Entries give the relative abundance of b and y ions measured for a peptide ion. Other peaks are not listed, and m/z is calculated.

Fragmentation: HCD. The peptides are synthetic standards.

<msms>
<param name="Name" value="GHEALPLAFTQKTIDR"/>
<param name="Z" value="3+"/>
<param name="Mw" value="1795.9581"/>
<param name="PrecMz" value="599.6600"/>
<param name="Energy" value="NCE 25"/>
<mz_values>175.119 195.088 290.146 303.156 316.690 324.130 359.698 380.719 395.167 395.216 403.230 431.243 468.751 504.278 504.777 508.251 519.274 540.296 596.838 605.304 632.373 645.364 697.875 701.906 718.388 737.425 760.431 789.425 801.946 811.930 861.479 936.494 1008.547 1079.584 1165.600 1289.721</mz_values>
<intensity_values>12.0 76.0 2.0 6.0 2.0 33.0 3.0 2.0 15.0 5.0 3.0 9.0 5.0 16.0 9.0 27.0 4.0 7.0 2.0 2.0 11.0 90.0 2.0 23.0 6.0 55.0 9.0 11.0 100.0 10.0 11.0 4.0 6.0 4.0 2.0 3.0</intensity_values>
<ion>"y1" "b2" "y2" "b6(2+)" "y5(2+)" "b3" "b7(2+)" "y6(2+)" "b4" "b8(2+)" "y3" "y7(2+)" "b9(2+)" "y4" "y8(2+)" "b5" "b10(2+)" "y9(2+)" "y10(2+)" "b6" "y5" "y11(2+)" "b13(2+)" "y12(2+)" "b7" "y13(2+)" "y6" "b8" "y14(2+)" "b15(2+)" "y7" "b9" "y8" "y9" "b11" "y11"</ion>
</msms>

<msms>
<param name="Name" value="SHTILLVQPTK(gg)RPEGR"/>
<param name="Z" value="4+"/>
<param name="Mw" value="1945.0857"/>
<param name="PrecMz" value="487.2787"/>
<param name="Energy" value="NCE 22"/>
<mz_values>225.098 333.203 352.197 382.737 394.883 427.906 439.230 446.766 479.265 527.791 552.314 591.821 641.355 665.398 697.897 754.439 764.466 892.525</mz_values>
<intensity_values>2.0 3.0 8.0 8.0 1.0 3.0 2.0 2.0 2.0 100.0 11.0 27.0 8.0 28.0 2.0 1.0 11.0 1.0</intensity_values>
<ion>"b2" "b6(2+)" "y8(3+)" "b7(2+)" "y9(3+)" "y10(3+)" "b4" "b8(2+)" "y7(2+)" "y8(2+)" "b5" "y9(2+)" "y10(2+)" "b6" "y11(2+)" "y12(2+)" "b7" "b8"</ion>
</msms>

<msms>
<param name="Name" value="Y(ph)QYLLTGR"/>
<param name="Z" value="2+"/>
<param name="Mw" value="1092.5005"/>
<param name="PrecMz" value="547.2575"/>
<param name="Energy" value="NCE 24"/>
<mz_values>175.119 232.140 333.188 372.096 425.743 446.272 535.159 559.356 648.243 722.420 761.327 862.375</mz_values>
<intensity_values>2.0 18.0 48.0 66.0 3.0 67.0 39.0 51.0 14.0 100.0 5.0 2.0</intensity_values>
<ion>"y1" "y2" "y3" "b2" "y7(2+)" "y4" "b3" "y5" "b4" "y6" "b5" "b6"</ion>
</msms>

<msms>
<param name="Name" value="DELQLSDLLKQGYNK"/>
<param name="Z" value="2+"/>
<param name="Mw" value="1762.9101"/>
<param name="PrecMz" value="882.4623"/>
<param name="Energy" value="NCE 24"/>
<mz_values>147.113 245.077 261.156 358.161 424.219 481.241 486.219 599.304 609.299 639.856 686.336 703.886 737.394 752.388 760.428 801.362 809.410 824.949 850.478 914.447 963.562 1027.531 1078.589 1165.621 1278.705 1283.684 1340.706 1406.764 1503.769 1617.812</mz_values>
<intensity_values>11.0 42.0 23.0 37.0 7.0 31.0 53.0 30.0 31.0 9.0 13.0 44.0 48.0 3.0 73.0 19.0 3.0 36.0 30.0 25.0 32.0 23.0 31.0 100.0 57.0 16.0 9.0 19.0 15.0 10.0</intensity_values>
<ion>"y1" "b2" "y2" "b3" "y3" "y4" "b4" "b5" "y5" "y11(2+)" "b6" "y12(2+)" "y6" "b13(2+)" "y13(2+)" "b7" "b14(2+)" "y14(2+)" "y7" "b8" "y8" "b9" "y9" "y10" "y11" "b11" "b12" "y12" "b13" "b14"</ion>
</msms>

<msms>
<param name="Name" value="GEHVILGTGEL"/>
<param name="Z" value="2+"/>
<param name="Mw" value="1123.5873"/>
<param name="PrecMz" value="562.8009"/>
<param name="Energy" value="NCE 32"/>
<mz_values>132.102 187.071 261.145 318.166 324.130 353.698 404.222 419.214 423.199 432.732 476.235 497.254 536.283 589.319 649.367 706.388 807.436 864.457 993.500</mz_values>
<intensity_values>73.0 59.0 6.0 7.0 55.0 1.0 2.0 3.0 100.0 4.0 4.0 2.0 80.0 5.0 55.0 27.0 23.0 27.0 25.0</intensity_values>
<ion>"y1" "b2" "y2" "y3" "b3" "b7(2+)" "b8(2+)" "y4" "b4" "b9(2+)" "y5" "b10(2+)" "b5" "y6" "b6" "b7" "b8" "b9" "b10"</ion>
</msms>

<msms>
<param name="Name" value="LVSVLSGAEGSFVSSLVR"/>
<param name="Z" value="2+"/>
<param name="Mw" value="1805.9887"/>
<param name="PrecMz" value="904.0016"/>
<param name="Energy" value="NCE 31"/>
<mz_values>175.119 213.160 274.187 300.192 387.271 399.260 474.303 512.344 561.336 599.376 648.333 660.404 704.875 807.472 894.504 951.526 1080.568 1151.605 1208.627 1295.659 1408.743 1507.812 1594.844</mz_values>
<intensity_values>10.0 29.0 3.0 36.0 2.0 14.0 7.0 3.0 17.0 2.0 1.0 9.0 1.0 11.0 10.0 48.0 37.0 21.0 63.0 100.0 47.0 5.0 13.0</intensity_values>
<ion>"y1" "b2" "y2" "b3" "y3" "b4" "y4" "b5" "y5" "b6" "y13(2+)" "y6" "y14(2+)" "y7" "y8" "y9" "y10" "y11" "y12" "y13" "y14" "y15" "y16"</ion>
</msms>

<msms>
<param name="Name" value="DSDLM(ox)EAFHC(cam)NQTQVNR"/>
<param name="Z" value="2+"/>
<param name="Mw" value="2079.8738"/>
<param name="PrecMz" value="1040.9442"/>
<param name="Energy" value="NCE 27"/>
<mz_values>175.119 289.162 318.093 388.230 516.289 617.337 778.292 825.859 859.438 882.401 983.431 1019.469 1062.420 1156.528 1303.596 1374.633</mz_values>
<intensity_values>16.7 16.7 16.7 16.7 16.7 16.7 16.7 16.7 33.3 50.0 50.0 83.3 33.3 100.0 50.0 33.3</intensity_values>
<ion>"y1" "y2" "b3" "y3" "y4" "y5" "b7" "y13(2+)" "y7" "y14(2+)" "y16(2+)" "y8" "b9" "y9" "y10" "y11"</ion>
</msms>